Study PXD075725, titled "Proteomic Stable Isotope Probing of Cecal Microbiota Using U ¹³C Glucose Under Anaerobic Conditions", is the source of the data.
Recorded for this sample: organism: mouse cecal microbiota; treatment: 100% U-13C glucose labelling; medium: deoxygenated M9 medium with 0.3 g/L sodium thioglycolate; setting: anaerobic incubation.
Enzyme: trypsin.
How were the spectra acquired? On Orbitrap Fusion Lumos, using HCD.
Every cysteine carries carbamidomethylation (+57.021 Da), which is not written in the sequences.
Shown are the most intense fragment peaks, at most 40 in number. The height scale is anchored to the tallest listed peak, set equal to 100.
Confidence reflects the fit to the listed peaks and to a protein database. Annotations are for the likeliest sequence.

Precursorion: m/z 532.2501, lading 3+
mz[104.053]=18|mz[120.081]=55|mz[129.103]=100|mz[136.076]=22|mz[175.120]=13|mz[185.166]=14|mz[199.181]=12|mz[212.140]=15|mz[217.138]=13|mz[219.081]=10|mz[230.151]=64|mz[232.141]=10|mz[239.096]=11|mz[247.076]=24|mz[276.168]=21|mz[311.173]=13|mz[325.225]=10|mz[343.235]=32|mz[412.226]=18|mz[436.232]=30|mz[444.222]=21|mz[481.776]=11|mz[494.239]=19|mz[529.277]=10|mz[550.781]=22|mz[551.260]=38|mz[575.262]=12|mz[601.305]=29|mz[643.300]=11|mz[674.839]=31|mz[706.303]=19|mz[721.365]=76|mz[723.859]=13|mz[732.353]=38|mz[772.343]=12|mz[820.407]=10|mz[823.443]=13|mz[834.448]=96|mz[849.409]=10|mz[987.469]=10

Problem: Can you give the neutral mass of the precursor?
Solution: With 1.00728 as the proton mass, (m/z − 1.00728) × 3 = 1593.728 Da.

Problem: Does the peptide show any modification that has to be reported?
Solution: No modifications to list.

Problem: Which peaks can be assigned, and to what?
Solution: {"y1": 175.120, "y5": 643.300, "y6": 772.343, "y8": 987.469, "y8++": 494.239, "y9++": 550.781, "y10++": 601.305, "y11++": 674.839, "y12++": 732.353, "b2": 247.076, "a2": 219.081, "imm. M": 104.053, "imm. F": 120.081}

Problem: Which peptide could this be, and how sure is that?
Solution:
1) MDFTLSKEHEMAR, high, 99%

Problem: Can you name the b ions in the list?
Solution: b2.

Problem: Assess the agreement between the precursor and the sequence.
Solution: The computed m/z is 532.2499; the error is therefore +0.3 ppm.

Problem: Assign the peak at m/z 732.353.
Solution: What appears at m/z 732.353 is y12++, namely the last 12 residues (DFTLSKEHEMAR), charge 2+.

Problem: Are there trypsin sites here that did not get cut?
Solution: Cleavage was missed after K7, for a total of 1.